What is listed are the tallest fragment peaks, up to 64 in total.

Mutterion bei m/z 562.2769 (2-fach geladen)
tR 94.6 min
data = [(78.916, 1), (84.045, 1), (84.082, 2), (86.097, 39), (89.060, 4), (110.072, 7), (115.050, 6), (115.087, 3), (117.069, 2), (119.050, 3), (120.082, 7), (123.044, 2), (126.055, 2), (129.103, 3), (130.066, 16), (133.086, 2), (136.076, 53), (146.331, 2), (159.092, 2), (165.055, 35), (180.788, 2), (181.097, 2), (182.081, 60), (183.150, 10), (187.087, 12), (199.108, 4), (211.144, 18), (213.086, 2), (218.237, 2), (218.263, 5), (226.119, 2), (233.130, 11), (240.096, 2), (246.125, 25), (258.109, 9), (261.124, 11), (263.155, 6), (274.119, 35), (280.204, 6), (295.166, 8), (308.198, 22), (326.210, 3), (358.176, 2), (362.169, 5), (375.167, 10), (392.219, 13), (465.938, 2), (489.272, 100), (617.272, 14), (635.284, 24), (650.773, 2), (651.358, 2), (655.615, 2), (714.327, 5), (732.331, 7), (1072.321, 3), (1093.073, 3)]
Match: SWTPYPPLY (99%)
Calculated monoisotopic mass: 1122.5386 Da
Precursor mass error: +0.6 ppm
Share of listed intensity explained: 75%
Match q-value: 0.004
Protein match: Uncharacterized protein C15orf39 (C15orf39, Q6ZRI6)
Measured neutral mass: 1122.539 Da
Fragment annotation:
182.081: y1+
295.166: y2+
392.219: y3+
489.272: y4+
274.119: b2+
375.167: b3+
635.284: b5+
732.331: b6+
617.272: b5-H2O+
714.327: b6-H2O+
246.125: a2+
181.097: int(TP-H2O)
183.150: int(PL-CO)
199.108: int(TP)
211.144: int(PL)
233.130: int(PY-CO)
261.124: int(PY)
308.198: int(PPL)
358.176: int(PYP)
362.169: int(TPY)
86.097: L/I immonium
136.076: Y immonium
159.092: W immonium

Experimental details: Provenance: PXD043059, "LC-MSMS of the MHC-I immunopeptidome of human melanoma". The sample derives from Homo sapiens. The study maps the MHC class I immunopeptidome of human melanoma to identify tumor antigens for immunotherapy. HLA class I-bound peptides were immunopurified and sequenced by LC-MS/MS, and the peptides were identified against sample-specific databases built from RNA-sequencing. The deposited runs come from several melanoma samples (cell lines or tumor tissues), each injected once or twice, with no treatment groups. Sample conditions: extract: MHC class I immunoprecipitated peptides. Was there a digestion step? No, the peptides were measured without protease treatment. The instrument used was orbitrap.